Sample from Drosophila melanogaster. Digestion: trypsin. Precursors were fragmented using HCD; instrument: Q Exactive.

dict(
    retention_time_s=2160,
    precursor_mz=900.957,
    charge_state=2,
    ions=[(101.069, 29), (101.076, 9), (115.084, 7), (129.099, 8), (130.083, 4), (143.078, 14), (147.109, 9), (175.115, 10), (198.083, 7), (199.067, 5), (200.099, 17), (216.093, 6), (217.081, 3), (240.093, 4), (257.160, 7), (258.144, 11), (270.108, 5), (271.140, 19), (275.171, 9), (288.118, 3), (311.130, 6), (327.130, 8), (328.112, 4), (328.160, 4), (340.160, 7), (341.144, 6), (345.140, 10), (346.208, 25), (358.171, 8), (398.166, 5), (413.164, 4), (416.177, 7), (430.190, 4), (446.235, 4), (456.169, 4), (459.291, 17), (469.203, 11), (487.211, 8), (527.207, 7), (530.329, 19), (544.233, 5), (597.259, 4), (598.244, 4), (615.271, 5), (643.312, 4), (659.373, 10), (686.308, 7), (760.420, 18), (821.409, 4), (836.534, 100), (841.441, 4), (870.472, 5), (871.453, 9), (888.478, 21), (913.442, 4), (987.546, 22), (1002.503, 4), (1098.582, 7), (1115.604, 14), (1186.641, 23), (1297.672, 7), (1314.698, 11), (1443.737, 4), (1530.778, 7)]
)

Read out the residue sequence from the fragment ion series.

The precursor ion (m/z 900.957, charge 2+) has a neutral mass of 1799.899 Da.

The y series is read from the C-terminus and starts from water plus a proton (19.018):
y2 275.171: +256.153 = a gap, perhaps K + Q
y3 346.208: +71.037 = A
y4 459.291: +113.083 = L/I
y5 530.329: +71.038 = A
y6 659.373: +129.044 = E
y7 760.420: +101.047 = T
y8 888.478: +128.058 = Q
y9 987.546: +99.068 = V
y10 1115.604: +128.058 = Q
y11 1186.641: +71.037 = A
y12 1314.698: +128.057 = Q
y13 1443.737: +129.039 = E
y14 1530.778: +87.041 = S
From the final y ion to the whole peptide (MH+): 270.13 = a gap, perhaps N + R

b series, N-terminal end first, starting from the mass of a proton (1.007):
b ion 271.140: +270.133 = a gap, perhaps N + R
b ion 358.171: +87.031 = S
b ion 487.211: +129.040 = E
b ion 615.271: +128.060 = Q
b ion 686.308: +71.037 = A
b ion 913.442: +227.134 = a gap, perhaps A + R, or L/I + N, or Q + V

Partial sequence: {270.133}SEQAQVQTEALA{256.153}. Read L as L or I.

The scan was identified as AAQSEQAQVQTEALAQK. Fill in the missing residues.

Gap 270.133 -> AAQ (270.133)
Gap 256.153 -> QK (256.154)
Peptide mass: 1799.901 Da (calculated).

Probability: 99%
What each peak is: 275.171 y2, 346.208 y3, 459.291 y4, 530.329 y5, 659.373 y6, 760.420 y7, 888.478 y8, 987.546 y9, 1115.604 y10, 1186.641 y11, 1314.698 y12, 1443.737 y13, 1530.778 y14, 271.140 b3, 358.171 b4, 487.211 b5, 615.271 b6, 686.308 b7, 913.442 b9, 257.160 y2-H2O, 258.144 y2-NH3, 870.472 y8-H2O, 871.453 y8-NH3, 1098.582 y10-NH3, 1297.672 y12-NH3, 821.409 y15-NH3^2, 340.160 b4-H2O, 341.144 b4-NH3, 469.203 b5-H2O, 597.259 b6-H2O, 598.244 b6-NH3, 217.081 internal SE, 327.130 internal QSE-H2O, 328.160 internal QAQ, 345.140 internal QSE, 416.177 internal AQSE, 430.190 internal QTEA